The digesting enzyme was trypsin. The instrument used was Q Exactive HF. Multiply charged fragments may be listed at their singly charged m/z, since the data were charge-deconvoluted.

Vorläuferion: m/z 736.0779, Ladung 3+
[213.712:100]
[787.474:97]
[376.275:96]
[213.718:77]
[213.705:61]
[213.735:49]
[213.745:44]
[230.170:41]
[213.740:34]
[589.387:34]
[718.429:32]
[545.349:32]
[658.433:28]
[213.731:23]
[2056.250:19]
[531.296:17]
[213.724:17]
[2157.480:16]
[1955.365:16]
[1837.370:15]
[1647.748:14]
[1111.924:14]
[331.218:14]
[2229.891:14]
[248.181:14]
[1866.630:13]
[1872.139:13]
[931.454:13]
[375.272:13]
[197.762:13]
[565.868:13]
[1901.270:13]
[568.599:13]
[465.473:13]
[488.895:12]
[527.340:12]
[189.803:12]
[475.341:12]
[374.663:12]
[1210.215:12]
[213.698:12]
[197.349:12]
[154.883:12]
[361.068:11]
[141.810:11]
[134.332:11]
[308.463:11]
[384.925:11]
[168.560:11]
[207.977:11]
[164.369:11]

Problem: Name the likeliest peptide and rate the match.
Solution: (tmt)-TITLEVEASDSIENVK(tmt)
Estimated confidence: 99%

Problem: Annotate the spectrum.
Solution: y1 = 376.28 | y2 = 475.34 | y3 = 589.39 | y4 = 718.43 | b1 = 331.22 | b3 = 545.35 | b4 = 658.43 | b5 = 787.47 | b3-H2O = 527.34 | cleaved tag = 230.17

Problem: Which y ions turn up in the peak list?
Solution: y1, y2, y3 and y4.

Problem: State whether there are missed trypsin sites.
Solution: Count: 0.